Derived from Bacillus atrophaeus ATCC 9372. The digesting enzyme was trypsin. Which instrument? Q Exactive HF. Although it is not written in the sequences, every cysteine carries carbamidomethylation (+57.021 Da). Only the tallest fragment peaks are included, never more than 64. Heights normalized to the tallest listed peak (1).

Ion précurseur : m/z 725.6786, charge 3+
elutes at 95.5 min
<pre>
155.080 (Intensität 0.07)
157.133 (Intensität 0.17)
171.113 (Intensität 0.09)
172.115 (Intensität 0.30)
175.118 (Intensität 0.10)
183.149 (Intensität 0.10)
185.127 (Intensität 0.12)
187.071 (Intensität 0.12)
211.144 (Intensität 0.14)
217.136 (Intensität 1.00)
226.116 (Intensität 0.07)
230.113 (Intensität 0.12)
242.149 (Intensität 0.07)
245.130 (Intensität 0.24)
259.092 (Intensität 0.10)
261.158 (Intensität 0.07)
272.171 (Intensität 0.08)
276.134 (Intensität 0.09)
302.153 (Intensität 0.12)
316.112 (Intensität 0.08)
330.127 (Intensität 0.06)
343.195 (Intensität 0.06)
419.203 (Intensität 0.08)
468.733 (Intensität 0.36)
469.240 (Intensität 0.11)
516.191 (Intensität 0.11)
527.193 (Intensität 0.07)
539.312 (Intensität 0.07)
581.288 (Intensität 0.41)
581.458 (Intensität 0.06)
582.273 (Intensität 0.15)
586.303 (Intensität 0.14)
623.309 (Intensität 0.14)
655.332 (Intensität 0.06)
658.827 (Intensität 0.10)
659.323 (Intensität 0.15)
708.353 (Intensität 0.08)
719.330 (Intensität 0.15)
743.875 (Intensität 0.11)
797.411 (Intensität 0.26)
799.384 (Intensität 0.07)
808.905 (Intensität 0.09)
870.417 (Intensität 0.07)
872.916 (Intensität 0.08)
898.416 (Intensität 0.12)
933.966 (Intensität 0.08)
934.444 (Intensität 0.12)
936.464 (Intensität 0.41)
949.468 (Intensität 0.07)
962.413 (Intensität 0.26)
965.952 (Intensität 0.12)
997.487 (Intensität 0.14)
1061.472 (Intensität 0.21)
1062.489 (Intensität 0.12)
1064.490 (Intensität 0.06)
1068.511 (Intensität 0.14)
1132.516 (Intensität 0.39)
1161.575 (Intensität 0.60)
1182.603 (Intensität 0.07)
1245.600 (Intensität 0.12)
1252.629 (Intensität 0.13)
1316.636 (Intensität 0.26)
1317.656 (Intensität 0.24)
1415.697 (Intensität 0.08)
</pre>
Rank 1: MLGEEEAVAIAVNEHYM[Oxidation]PR, 99%
Mods: oxidation on M17
Formula: C93H147N25O31S2
Theoretical neutral mass: 2174.0136 Da
Error: +0.2 ppm
Matched intensity: 46%
Protein: Glycine--tRNA ligase beta subunit (glyS, A0ABM5LYU8)
Taxon: Bacillus atrophaeus
Order not shown by the fragments: M1-L2, N13-E14
What each peak is: a2 (217.136) | y9 (1132.516) | y11 (1316.636) | y7 (962.413) | b2 (245.130) | y8 (1061.472) | y4 (582.273) | y5 (719.330) | y8-CH4SO (997.487) | y10^2+ (623.309) | y9-CH4SO (1068.511) | y10 (1245.600) | y7-CH4SO (898.416) | b3 (302.153) | y17^2+ (965.952) | y13^2+ (743.875) | y1 (175.118) | y11^2+ (658.827) | internal GEE (316.112) | y3 (419.203) | y2 (272.171) | y12^2+ (708.353) | y15^2+ (872.916) | y12 (1415.697) | internal AVA (242.149) | y14-H2O^2+ (799.384) | internal EEA (330.127) | y5-CH4SO (655.332)